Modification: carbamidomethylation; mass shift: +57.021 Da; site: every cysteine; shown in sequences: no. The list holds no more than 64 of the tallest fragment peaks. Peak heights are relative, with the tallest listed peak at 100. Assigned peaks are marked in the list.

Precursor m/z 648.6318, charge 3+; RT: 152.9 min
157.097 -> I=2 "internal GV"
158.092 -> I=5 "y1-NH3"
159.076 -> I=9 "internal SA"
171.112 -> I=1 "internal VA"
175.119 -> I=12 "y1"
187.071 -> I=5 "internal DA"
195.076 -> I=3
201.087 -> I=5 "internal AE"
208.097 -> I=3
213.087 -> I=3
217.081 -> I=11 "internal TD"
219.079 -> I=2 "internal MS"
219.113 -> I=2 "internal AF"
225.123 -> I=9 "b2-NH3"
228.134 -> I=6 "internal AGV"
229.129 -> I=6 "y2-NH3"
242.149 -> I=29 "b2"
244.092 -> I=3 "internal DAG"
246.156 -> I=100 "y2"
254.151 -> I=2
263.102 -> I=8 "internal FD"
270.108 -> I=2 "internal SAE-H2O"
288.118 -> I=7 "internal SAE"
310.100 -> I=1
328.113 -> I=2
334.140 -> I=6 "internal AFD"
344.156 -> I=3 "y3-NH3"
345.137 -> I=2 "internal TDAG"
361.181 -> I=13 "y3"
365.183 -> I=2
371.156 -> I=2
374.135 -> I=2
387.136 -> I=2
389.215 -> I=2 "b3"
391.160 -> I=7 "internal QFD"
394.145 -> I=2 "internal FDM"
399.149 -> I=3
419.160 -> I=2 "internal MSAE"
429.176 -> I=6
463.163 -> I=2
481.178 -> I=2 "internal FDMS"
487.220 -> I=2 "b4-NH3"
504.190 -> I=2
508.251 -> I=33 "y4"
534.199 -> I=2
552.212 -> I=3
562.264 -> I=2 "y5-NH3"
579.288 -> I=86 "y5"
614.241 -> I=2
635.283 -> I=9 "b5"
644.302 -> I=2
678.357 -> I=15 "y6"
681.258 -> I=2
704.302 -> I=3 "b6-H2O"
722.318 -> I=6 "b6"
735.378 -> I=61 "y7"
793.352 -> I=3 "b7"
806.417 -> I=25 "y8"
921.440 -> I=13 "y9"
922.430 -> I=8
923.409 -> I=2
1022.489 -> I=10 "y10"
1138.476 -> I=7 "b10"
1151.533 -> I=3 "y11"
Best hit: LQFDMSAETDAGVAFDAR
Posterior probability: 99%
Next best: n/a
Calculated monoisotopic mass: 1942.8731 Da
Matched intensity: 91%
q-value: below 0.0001
Residues the ladder does not order: L1-Q2, D4-M5

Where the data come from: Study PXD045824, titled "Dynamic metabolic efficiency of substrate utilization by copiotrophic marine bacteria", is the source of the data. Species in the dataset: Alteromonas macleodii and Ruegeria pomeroyi DSS-3. Conditions of this sample: strain: DSS-3; material: cells; medium: acetate. Digest: trypsin. Measurements were performed with Orbitrap Fusion as the instrument.